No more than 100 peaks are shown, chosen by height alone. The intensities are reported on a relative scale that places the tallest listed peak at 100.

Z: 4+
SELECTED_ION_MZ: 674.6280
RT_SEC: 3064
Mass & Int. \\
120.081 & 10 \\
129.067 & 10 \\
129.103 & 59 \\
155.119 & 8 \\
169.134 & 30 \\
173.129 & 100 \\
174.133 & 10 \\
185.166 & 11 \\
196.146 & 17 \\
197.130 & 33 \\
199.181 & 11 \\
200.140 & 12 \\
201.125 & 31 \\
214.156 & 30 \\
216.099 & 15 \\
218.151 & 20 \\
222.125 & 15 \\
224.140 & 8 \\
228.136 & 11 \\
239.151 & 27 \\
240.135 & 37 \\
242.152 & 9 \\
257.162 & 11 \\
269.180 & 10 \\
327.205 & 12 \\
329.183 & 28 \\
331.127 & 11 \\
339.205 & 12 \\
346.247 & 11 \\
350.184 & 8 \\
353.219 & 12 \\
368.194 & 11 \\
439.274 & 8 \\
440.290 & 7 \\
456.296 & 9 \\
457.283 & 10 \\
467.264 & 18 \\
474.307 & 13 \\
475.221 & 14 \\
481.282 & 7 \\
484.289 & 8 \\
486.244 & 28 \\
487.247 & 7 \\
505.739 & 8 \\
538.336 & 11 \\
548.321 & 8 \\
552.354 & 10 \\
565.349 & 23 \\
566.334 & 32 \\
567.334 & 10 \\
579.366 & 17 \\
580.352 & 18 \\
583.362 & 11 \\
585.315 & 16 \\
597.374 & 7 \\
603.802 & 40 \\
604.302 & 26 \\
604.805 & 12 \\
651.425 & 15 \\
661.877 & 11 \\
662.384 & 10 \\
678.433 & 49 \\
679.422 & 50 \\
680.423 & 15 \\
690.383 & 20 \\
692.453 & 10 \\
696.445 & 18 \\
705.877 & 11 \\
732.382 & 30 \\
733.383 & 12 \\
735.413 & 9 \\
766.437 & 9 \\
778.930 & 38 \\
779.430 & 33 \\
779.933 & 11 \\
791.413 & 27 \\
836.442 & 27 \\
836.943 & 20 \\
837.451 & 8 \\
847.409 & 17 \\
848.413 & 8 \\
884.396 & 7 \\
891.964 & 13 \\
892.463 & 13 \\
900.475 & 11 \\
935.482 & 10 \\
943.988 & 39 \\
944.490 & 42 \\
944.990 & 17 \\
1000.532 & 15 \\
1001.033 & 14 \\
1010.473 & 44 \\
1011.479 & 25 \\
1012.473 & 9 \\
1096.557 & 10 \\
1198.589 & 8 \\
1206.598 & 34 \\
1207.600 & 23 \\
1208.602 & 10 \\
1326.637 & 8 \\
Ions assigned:
y2 +AK	218.151
y3 +K	346.247
y4 +Q	474.307
y6 +SE	690.383
y10²⁺	580.352
y11²⁺ +Y	661.877
y12²⁺ +F	735.413
y13²⁺ +S	778.930
y14²⁺ +D	836.442
y15²⁺ +Q	900.475
y16²⁺ +S	943.988
y17²⁺ +L	1000.532
b2 +QK	257.162
b4 +QV	484.289
b5 +V	583.362
b6 +I	696.445
y1-H2O	129.103
y2-H2O	200.140
y2-NH3	201.125
y4-H2O	456.296
y4-NH3	457.283
y15-NH3²⁺	891.964
y16-NH3²⁺	935.482
b2-H2O	239.151
b2-NH3	240.135
b3-NH3	368.194
b4-NH3	467.264
b5-H2O	565.349
b5-NH3	566.334
b6-H2O	678.433
b6-NH3	679.422
int. QVV	327.205
int. LSQ	329.183
int. SQD	331.127
int. QVVI	440.290
imm F	120.081
b5-NH3+i	567.334
y11²⁺+i	662.384
b6-NH3+i	680.423
y13²⁺+i	779.430
y13²⁺+2i	779.933
y14²⁺+i	836.943
y14²⁺+2i	837.451
y15-NH3²⁺+i	892.463
y16²⁺+i	944.490
y16²⁺+2i	944.990
y17²⁺+i	1001.033
Top candidate: QKQVVILSQDSFYRVLTSEQKAK, 99%
Mods: none; Monoisotopic mass: 2694.4705 Da; Mass error: +4.6 ppm; Matched intensity: 51%; Cleavages seen: 15 of 22; From protein: Uridine-cytidine kinase 2 (UCK2, Q9BZX2); Order taken from the database: Q1-K2, Q3-V4, R14-T17, S18-E19, A22-K23

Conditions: organism=Homo sapiens. Proteolytic enzyme: trypsin. Method used for fragmentation: HCD.